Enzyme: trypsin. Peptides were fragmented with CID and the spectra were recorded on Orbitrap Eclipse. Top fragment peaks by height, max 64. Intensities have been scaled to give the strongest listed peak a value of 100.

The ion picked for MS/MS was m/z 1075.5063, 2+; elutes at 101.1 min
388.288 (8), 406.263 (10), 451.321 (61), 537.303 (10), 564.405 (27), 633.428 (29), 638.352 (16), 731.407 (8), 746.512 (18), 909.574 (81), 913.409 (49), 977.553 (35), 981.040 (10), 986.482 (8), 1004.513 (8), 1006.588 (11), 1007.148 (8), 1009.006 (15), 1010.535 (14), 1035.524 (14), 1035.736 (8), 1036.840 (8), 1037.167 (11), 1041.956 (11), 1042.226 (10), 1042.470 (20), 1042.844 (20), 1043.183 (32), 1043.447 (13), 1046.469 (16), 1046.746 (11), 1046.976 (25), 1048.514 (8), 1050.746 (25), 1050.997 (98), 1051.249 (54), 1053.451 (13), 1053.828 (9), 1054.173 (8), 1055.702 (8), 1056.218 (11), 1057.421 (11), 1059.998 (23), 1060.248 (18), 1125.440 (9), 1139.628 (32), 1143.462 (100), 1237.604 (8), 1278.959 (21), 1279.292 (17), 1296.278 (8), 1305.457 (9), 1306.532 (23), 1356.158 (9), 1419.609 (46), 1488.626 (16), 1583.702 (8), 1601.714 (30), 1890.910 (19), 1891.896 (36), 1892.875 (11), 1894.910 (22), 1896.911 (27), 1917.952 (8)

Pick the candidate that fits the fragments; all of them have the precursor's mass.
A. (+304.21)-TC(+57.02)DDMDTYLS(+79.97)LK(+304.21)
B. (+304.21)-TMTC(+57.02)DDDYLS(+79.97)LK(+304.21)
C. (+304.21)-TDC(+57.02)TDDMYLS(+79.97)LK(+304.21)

Which one? B, (+304.21)-TMTC(+57.02)DDDYLS(+79.97)LK(+304.21). Count the b and y ions that match: 7 for A, 11 for B and 7 for C.

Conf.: 0.99
Assignments: 451.321 -> y1+; 564.405 -> y2+; 731.407 -> y3+; 1237.604 -> y7+; 406.263 -> b1+; 537.303 -> b2+; 638.352 -> b3+; 913.409 -> b5+; 1143.462 -> b7+; 1306.532 -> b8+; 1419.609 -> b9+; 633.428 -> y3-H3PO4+; 746.512 -> y4-H3PO4+; 909.574 -> y5-H3PO4+; 1139.628 -> y7-H3PO4+; 1488.626 -> b10-H3PO4+; 1601.714 -> b11-H3PO4+